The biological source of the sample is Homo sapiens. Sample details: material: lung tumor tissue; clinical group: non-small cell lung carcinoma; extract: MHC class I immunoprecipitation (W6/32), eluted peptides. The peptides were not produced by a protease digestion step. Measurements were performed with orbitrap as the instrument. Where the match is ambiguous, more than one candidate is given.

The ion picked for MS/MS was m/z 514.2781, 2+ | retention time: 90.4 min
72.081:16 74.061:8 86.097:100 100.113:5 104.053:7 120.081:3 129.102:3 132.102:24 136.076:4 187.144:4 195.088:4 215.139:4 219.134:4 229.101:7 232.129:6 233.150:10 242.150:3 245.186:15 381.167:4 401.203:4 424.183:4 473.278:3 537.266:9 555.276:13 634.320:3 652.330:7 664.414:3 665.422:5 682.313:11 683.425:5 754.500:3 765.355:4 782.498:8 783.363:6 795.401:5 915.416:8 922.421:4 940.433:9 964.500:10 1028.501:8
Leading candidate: EQSPLPMLL, high, 99%
Modified residues: none | Elemental formula: C46H78N10O14S | Monoisotopic mass: 1026.5420 Da | Error: -0.3 ppm | Explained intensity: 57% | Cleavages seen: 5 of 8 | Taxon: Homo sapiens
Assignments: L/I immonium 86.097; M immonium 104.053; y1 132.102; int(PM) 229.101; y2 245.186; b4-H2O 424.183; y4 473.278; b5-H2O 537.266; b5 555.276; b6-H2O 634.320; b6 652.330; y6 683.425; b7-H2O 765.355; b7 783.363